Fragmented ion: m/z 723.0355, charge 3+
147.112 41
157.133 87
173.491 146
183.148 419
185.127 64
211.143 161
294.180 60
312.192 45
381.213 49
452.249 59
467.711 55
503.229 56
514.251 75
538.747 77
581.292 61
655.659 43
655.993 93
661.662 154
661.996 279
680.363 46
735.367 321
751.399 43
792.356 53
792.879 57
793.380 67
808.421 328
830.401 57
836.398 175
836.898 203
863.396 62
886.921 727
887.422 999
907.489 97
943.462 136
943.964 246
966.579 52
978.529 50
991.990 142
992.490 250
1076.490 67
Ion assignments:
y1	147.112
y2	294.180
y3	381.213
y4	452.249
y5	581.292
y6	680.363
y7	751.399
y8	808.421
y9	907.489
y10	978.529
y15²⁺	735.367
y16²⁺	792.879
y17²⁺	836.398
y18²⁺	886.921
y19²⁺	943.462
y20²⁺	991.990
y20³⁺	661.662
b2	185.127
a2	157.133
internal PI-CO	183.148
internal PI	211.143
internal PIT	312.192
internal PITSD	514.251
y20³⁺ iso1	661.996
y16²⁺ iso1	793.380
y17²⁺ iso1	836.898
y18²⁺ iso1	887.422
y19²⁺ iso1	943.964
y20²⁺ iso1	992.490
Match: LAPITSDPTEAAAVGAVEASFK with a sodium ion in place of a proton (+21.982 Da); the site is not settled
Conf.: probable, 90%
Competing matches: -
From protein: Pyruvate kinase PKM (Pkm, P52480); Position in protein: 401-422

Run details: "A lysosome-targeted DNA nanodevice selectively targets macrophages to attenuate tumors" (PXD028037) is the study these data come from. Organism of origin: Mus musculus. Proteins were subjected to digestion with trypsin. Spectra from Orbitrap Fusion Lumos, fragmentation method HCD.